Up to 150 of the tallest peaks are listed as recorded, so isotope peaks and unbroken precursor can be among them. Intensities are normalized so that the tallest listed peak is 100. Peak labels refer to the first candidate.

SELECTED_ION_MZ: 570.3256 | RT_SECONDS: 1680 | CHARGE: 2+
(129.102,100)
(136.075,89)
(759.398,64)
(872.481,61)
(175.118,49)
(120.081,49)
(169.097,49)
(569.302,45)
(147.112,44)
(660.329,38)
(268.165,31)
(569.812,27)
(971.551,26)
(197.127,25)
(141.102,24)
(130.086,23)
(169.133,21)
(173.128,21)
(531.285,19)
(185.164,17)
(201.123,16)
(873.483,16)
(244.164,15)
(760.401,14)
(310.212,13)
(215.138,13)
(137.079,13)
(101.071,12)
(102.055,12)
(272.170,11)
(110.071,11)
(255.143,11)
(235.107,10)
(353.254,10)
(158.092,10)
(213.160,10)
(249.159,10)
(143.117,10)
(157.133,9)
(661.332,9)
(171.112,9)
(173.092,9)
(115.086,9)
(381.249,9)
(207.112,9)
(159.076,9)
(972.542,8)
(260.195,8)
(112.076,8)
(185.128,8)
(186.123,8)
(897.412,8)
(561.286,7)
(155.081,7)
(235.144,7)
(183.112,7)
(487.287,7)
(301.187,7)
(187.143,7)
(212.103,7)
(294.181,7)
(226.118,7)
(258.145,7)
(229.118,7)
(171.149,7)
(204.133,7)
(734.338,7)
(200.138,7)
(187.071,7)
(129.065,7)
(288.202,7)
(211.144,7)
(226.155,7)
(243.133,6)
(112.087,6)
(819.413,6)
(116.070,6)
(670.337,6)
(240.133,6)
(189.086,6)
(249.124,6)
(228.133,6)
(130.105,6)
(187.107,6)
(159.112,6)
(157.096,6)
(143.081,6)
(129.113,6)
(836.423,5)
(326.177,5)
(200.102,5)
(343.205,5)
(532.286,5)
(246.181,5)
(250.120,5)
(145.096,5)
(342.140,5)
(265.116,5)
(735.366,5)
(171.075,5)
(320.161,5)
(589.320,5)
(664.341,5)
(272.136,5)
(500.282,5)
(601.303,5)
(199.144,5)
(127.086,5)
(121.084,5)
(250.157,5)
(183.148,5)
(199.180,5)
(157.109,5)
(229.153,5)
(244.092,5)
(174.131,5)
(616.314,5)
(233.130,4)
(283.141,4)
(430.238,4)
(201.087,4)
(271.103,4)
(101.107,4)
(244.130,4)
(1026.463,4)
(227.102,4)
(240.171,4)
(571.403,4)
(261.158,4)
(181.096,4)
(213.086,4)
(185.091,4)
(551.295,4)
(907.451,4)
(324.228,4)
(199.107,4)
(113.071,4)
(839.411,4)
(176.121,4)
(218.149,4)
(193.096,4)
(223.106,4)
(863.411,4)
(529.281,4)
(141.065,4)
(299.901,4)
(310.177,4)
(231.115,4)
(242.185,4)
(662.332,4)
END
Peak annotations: 175.118 y1; 272.170 y2; 343.205 y3; 430.238 y4; 531.285 y5; 660.329 y6; 759.398 y7; 872.481 y8; 971.551 y9; 169.097 b2; 268.165 b3; 381.249 b4; 157.109 y1-H2O; 158.092 y1-NH3; 255.143 y2-NH3; 326.177 y3-NH3; 250.157 b3-H2O; 141.102 a2; 240.171 a3; 353.254 a4; 310.212 int. PVI; 102.055 imm E; 112.087 imm R-NH3; 129.113 imm R; 176.121 y1 isotope; 532.286 y5 isotope; 661.332 y6 isotope; 662.332 y6 2nd isotope; 760.401 y7 isotope; 873.483 y8 isotope
Best candidate: APVIVETSAPR - confident, 99%
Modifications: none
Molecular formula: C50H86N14O16
Precursor error: +1.8 ppm
Explained intensity: 32%
Backbone bonds with an ion: 9 of 10
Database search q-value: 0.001

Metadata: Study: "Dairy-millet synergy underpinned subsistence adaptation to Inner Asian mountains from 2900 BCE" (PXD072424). The sample: organism: Homo sapiens; material: dental calculus; extract: EDTA demineralization, FASP tryptic digest. Digest: trypsin. The measurements were made on Q Exactive HF.